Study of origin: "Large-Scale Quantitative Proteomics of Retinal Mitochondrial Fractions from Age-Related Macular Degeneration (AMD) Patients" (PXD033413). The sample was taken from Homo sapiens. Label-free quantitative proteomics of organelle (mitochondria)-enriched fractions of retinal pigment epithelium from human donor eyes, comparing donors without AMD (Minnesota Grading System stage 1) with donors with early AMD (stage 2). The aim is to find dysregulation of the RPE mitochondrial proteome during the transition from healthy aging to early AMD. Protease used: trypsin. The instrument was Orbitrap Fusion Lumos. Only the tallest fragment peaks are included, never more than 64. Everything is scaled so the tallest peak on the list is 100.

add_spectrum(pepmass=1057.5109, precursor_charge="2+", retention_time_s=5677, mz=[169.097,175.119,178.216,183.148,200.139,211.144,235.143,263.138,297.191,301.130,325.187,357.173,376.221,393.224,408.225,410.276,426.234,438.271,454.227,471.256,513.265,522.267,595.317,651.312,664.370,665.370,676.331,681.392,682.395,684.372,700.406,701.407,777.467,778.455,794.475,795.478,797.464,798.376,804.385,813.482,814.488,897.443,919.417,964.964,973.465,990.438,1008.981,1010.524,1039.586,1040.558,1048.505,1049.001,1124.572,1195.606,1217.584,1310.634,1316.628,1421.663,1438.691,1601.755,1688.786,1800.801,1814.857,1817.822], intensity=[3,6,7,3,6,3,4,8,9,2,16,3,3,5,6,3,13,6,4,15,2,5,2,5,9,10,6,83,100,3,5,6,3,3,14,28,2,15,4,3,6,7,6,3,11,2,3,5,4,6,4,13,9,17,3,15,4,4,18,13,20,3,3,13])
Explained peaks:
175.119  y1
393.224  y3
522.267  y4
651.312  y5
798.376  y6
897.443  y7
1010.524  y8
1124.572  y9
1195.606  y10
1310.634  y11
1438.691  y12
1601.755  y13
1688.786  y14
1817.822  y15
973.465  y16(2+)
1008.981  y17(2+)
169.097  b2
297.191  b3
426.234  b4
513.265  b5
676.331  b6
804.385  b7
919.417  b8
1217.584  b11
1421.663  y12-NH3
1800.801  y15-NH3
408.225  b4-H2O
1048.505  precursor-H2O(2+)
1049.001  precursor-NH3(2+)
200.139  internal AK
ID: PAKESYQDANLVFEEFAR [almost certain]
Modified residues: none
Matched intensity: 40%
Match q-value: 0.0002
From protein: S-arrestin (SAG, P10523)
Species: Homo sapiens
Neutral mass: 2113.007 Da
Termini: one end was not made by the enzyme